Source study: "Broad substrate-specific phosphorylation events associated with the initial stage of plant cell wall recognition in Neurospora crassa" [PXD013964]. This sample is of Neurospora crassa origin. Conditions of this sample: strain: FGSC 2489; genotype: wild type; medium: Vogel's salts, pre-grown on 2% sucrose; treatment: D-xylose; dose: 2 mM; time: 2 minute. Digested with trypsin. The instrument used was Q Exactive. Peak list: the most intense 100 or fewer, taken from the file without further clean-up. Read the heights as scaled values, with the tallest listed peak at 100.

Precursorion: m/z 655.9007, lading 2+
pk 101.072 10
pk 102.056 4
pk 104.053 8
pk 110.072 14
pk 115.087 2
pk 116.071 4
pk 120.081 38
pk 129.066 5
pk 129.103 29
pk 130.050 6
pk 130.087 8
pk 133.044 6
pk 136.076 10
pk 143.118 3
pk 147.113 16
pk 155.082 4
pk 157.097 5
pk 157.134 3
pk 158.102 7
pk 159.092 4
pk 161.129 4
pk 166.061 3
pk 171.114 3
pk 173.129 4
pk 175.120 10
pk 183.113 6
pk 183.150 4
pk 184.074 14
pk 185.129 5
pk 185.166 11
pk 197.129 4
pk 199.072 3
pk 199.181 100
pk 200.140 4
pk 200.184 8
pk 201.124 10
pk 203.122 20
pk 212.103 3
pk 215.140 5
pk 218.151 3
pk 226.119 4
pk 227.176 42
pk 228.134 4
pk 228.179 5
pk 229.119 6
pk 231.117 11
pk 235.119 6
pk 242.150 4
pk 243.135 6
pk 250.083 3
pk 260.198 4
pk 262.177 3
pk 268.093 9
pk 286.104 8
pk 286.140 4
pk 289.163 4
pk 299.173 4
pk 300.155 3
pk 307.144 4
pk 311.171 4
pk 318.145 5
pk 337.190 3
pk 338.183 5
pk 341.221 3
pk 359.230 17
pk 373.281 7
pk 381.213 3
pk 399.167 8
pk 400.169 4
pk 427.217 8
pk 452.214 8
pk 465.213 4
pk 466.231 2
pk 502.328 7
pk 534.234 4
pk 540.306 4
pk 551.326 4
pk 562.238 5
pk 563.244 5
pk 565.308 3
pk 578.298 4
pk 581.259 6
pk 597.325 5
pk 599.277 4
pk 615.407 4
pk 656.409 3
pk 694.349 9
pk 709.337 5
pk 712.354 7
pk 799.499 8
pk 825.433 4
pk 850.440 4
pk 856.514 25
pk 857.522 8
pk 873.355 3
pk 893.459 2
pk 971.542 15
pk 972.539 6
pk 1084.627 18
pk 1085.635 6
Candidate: IILDGPSLELLK (secure)
Mods: none; Formula: C61H107N13O18; Monoisotopic mass: 1309.7857 Da; Error: +0.9 ppm; Intensity explained: 42%; Bond coverage: 9 of 11; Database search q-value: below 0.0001; Protein match: Uncharacterized protein (NCU07828, Q7SBD6); Position in protein: 196-207; Taxon: Neurospora crassa; Measured neutral mass: 1309.787 Da
Identified fragments:
  147.113 y1 +K
  260.198 y2 +L
  373.281 y3 +L
  502.328 y4 +E
  615.407 y5 +L
  799.499 y7 +PS
  856.514 y8 +G
  971.542 y9 +D
  1084.627 y10 +L
  227.176 b2 +II
  129.103 y1-H2O
  130.087 y1-NH3
  199.181 a2
  286.140 internal LDG
  427.217 internal PSLE
  540.306 internal PSLEL
  102.056 imm E
  200.184 a2 iso1
  228.179 b2 iso1
  857.522 y8 iso1
  972.539 y9 iso1
  1085.635 y10 iso1